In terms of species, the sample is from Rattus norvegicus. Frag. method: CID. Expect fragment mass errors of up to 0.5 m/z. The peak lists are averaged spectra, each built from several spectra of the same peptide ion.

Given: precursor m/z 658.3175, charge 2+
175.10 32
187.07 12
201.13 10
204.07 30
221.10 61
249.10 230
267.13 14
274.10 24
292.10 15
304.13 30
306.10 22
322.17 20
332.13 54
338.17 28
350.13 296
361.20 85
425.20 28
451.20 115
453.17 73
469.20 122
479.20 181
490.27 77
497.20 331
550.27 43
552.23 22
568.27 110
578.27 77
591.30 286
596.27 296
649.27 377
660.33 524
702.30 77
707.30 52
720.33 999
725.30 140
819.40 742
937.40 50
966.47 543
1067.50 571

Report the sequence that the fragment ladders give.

The precursor at m/z 658.3175, charge 2+, has a neutral mass of 1314.620 Da.

y fragments, read from the C-terminus, starting with one water and one proton (19.018):
y1 175.10: +156.08 = R
y2 274.10: +99.00 = V
y3 361.20: +87.10 = S
y4 490.27: +129.07 = E
y5 591.30: +101.03 = T
y6 720.33: +129.03 = E
y7 819.40: +99.07 = V
y8 966.47: +147.07 = F
y9 1067.50: +101.03 = T
Gap between the last y ion and the whole peptide (MH+): 248.13 = a gap that fits F + T, or M(+15.99) + T (order open)

b series read N-terminus first; origin at a proton (1.007):
b2 249.10: +248.09 = a gap that fits F + T, or M(+15.99) + T (order open)
b3 350.13: +101.03 = T
b4 497.20: +147.07 = F
b5 596.27: +99.07 = V
b6 725.30: +129.03 = E

Combined: {248.09}TFVETESVR. These steps give only the mass of each gap.

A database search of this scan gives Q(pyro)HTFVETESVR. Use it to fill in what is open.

248.09: Q(pyro)H, 248.091 by calculation
The whole peptide comes to 1314.620 Da, against 1314.620 measured.

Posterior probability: 0.99
Assignments: y1 (175.10) | a2 (221.10) | b2 (249.10) | y2 (274.10) | a3 (322.17) | b3-H2O (332.13) | b3 (350.13) | y3 (361.20) | a4 (469.20) | b4-H2O (479.20) | y4 (490.27) | b4 (497.20) | a5 (568.27) | b5-H2O (578.27) | y5 (591.30) | b5 (596.27) | p-H2O^2 (649.27) | y6-H2O (702.30) | b6-H2O (707.30) | y6 (720.33) | b6 (725.30) | y7 (819.40) | b8-H2O (937.40) | y8 (966.47) | y9 (1067.50)